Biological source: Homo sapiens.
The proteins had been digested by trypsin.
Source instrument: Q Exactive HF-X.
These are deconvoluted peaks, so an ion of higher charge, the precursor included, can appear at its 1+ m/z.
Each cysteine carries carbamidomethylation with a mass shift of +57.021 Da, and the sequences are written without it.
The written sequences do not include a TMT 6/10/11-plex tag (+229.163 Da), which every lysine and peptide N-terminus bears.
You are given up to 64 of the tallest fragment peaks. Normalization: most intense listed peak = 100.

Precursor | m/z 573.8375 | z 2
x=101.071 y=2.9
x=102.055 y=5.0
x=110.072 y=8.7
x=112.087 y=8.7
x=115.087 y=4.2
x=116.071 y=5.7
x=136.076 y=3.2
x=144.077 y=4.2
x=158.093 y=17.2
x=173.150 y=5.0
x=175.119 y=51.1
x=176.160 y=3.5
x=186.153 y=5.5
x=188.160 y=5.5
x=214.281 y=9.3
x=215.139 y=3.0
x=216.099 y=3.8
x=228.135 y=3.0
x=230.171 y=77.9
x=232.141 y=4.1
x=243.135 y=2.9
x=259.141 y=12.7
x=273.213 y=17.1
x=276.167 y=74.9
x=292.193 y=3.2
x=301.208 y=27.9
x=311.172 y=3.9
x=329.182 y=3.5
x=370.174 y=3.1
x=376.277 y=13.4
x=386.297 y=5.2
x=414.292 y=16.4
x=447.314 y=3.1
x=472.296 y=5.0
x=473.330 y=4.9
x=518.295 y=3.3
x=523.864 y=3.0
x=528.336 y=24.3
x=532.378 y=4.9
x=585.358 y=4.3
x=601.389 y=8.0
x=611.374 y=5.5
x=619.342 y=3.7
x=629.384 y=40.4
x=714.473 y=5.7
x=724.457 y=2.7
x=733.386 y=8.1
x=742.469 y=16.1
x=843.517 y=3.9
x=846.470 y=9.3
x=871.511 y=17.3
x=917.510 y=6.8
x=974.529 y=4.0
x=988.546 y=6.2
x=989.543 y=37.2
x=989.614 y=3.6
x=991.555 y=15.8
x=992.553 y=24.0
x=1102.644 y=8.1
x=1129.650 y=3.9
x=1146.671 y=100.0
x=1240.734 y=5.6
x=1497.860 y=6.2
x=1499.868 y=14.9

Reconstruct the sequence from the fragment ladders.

Precursor m/z 573.8375 at 2+ works out to 1145.660 Da neutral mass.

y series | from C-terminus | start H2O + H+ (19.018):
y1 175.119: +156.101 = R
y2 276.167: +101.048 = T
y4 518.295: +242.128 = a gap that may be E + L/I (this step gives no order)
y5 619.342: +101.047 = T
y6 733.386: +114.044 = N
y7 846.470: +113.084 = L/I
Last y ion to MH+: 300.20 = A with the terminal +229.16

b series, N-terminal end first, starting from the mass of a proton (1.007):
b1 301.208: +300.201 = A with the terminal +229.16
b2 414.292: +113.084 = L/I
b3 528.336: +114.044 = N
b4 629.384: +101.048 = T
b5 742.469: +113.085 = L/I
b6 871.511: +129.042 = E
What is left from the last b ion to MH+ less water: 257.15 = a gap that may be R + T (this step gives no order)

The matched sequence, AINTLETR, has a theoretical mass of 1145.661 Da. Telling L from I takes more than these masses.

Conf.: confident
Peak labels: immonium E (102.06) | immonium R-NH3 (112.09) | y1-NH3 (158.09) | y1 (175.12) | int TL (215.14) | int NT (216.10) | int IN (228.14) | tag ion (230.17) | int LE (243.14) | y2-NH3 (259.14) | a1 (273.21) | y2 (276.17) | b1 (301.21) | int INT-H2O (311.17) | int INT (329.18) | a2 (386.30) | b2 (414.29) | y4 (518.30) | b3 (528.34) | a4 (601.39) | b4-H2O (611.37) | y5 (619.34) | b4 (629.38) | a5 (714.47) | b5-H2O (724.46) | y6 (733.39) | b5 (742.47) | a6 (843.52) | y7 (846.47) | b6 (871.51) | precursor (1146.67)